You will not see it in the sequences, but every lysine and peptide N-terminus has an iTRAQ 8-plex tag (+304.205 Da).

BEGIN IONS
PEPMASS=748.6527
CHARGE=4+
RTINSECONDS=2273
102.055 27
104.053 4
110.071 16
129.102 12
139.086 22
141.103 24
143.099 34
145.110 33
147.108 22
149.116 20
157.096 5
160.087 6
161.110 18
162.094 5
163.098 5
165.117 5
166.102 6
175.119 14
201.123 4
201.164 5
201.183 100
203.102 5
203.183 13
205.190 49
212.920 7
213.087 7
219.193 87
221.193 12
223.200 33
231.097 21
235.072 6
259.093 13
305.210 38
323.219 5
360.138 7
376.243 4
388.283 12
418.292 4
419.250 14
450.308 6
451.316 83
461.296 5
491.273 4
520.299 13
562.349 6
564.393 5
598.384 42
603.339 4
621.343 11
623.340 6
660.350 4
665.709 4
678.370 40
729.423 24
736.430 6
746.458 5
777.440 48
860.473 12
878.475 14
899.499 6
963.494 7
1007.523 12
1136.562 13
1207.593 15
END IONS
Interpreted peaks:
m/z 451.316: y1 +K
m/z 598.384: y2 +F
m/z 729.423: y3 +M
m/z 963.494: y5 +SM[+15.9949]
m/z 419.250: b1 +N
m/z 520.299: b2 +T
m/z 621.343: b3 +T
m/z 678.370: b4 +G
m/z 777.440: b5 +V
m/z 878.475: b6 +T
m/z 1007.523: b7 +E
m/z 1136.562: b8 +E
m/z 1207.593: b9 +A
m/z 603.339: b3-18
m/z 660.350: b4-18
m/z 860.473: b6-18
m/z 360.138: internal-TEE
m/z 102.055: immonium E
m/z 104.053: immonium M
m/z 305.210: cleaved tag
Call: NTTGVTEEALKEFSM[+15.9949]MFK
Conf.: 0.95
Modified residues: oxidation on M15 | Elemental formula: C111[13C]21H215N30[15N]3O40S2 | Theoretical neutral mass: 2990.5861 Da | Mass error: -1.5 ppm | Share of listed intensity explained: 39% | Protein: Spectrin alpha chain, non-erythrocytic 1 (A0A3Q1EVZ1) | Position in protein: 2192-2209 | Protein's organism: Acanthochromis polyacanthus | Order taken from the database: L10-F13, S14-M15

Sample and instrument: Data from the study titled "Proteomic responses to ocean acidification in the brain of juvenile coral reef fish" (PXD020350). organism=Acanthochromis polyacanthus. Sample conditions: material: whole brain; time: juvenile, 5 weeks old; extract: protein, tryptic peptides, SCX fractionated; mixed channels: control and elevated CO2 (short-term, long-term, inter-generational) for sensitive and tolerant parental phenotypes. Digest: trypsin. The data come from Q Exactive HF.